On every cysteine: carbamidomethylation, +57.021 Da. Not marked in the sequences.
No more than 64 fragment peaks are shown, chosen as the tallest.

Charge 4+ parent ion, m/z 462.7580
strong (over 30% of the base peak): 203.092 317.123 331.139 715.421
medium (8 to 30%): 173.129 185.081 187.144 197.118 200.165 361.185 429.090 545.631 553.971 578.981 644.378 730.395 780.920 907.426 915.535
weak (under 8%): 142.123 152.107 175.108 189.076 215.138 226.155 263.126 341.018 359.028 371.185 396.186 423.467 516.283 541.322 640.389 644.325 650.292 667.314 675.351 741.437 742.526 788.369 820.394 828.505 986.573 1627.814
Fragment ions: y2 +VG at 175.108 | y3^2 +K at 152.107 | y6 +ARN at 644.378 | y7 +A at 715.421 | y8 +L at 828.505 | y9 +S at 915.535 | y10 +A at 986.573 | y16^3 at 578.981 | b2 +LT at 215.138 | a2 at 187.144
Best candidate: LTNDRYVASLAARNKVG
Confidence in the match: very high
Competing matches: none
PTMs: none
Monoisotopic mass: 1847.0013 Da
Error: +0.8 ppm
From protein: Interleukin-6 receptor subunit beta (Il6st, Q00560)
Location: 389-405
Organism: Mus musculus
Measured neutral mass: 1847.003 Da

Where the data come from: Undigested sample; no protease applied. The measurements were made on Q Exactive.